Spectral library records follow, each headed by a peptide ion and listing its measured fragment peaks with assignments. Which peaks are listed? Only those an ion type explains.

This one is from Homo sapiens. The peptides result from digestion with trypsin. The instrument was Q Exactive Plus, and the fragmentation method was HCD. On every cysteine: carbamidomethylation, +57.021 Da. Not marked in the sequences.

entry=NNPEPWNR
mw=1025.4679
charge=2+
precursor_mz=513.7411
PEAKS
102.055: 42 "imm E"
112.087: 33 "imm R-NH3"
158.092: 75 "y1-NH3"
159.091: 29 "imm W"
175.119: 244 "y1"
199.108: 174 "int PE-CO"
201.099: 77 "a2"
212.066: 295 "b2-NH3"
227.102: 228 "int PE"
229.093: 204 "b2"
286.650: 121 "y4 2+"
289.161: 49 "y2"
309.119: 93 "b3-NH3"
390.692: 75 "y6-H2O 2+"
399.698: 117 "y6 2+"
438.163: 18 "b4-NH3"
475.240: 37 "y3"
504.736: 31 "p-H2O 2+"
555.268: 91 "y4-NH3"
572.294: 999 "y4"
683.327: 98 "y5-H2O"
701.336: 110 "y5"
781.362: 33 "y6-NH3"
798.388: 802 "y6"
Probability: 99%